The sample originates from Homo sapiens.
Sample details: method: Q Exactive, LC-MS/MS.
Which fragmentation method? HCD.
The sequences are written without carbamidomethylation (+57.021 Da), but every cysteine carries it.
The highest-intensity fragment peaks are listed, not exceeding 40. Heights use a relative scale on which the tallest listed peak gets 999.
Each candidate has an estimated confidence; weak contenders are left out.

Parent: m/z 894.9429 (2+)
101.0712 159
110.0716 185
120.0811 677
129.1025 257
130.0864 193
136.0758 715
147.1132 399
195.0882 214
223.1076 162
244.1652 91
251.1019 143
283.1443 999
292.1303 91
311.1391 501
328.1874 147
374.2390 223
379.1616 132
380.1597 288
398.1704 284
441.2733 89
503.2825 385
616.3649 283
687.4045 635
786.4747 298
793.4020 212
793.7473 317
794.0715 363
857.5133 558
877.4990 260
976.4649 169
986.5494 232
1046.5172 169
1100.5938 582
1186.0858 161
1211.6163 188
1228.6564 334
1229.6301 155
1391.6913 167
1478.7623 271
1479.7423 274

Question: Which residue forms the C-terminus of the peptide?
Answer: K (lysine).

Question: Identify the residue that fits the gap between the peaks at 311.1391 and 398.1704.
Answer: Subtraction gives 87.0313, which matches the residue mass of serine (S) (87.0320).

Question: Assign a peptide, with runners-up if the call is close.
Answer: FYSYQNEAVAIENIK
Assignment confidence: confident

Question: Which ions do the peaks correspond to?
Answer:
immonium Q: 101.0712
immonium F: 120.0811
y1-18: 129.1025
y1-17: 130.0864
immonium Y: 136.0758
y1: 147.1132
internal YS-28: 223.1076
internal YS: 251.1019
a2: 283.1443
internal YQ: 292.1303
b2: 311.1391
y3: 374.2390
internal SYQ: 379.1616
b3-18: 380.1597
b3: 398.1704
y4: 503.2825
y5: 616.3649
y6: 687.4045
y7: 786.4747
y8: 857.5133
y9: 986.5494
y10: 1100.5938
y11-17: 1211.6163
y11: 1228.6564
y13: 1478.7623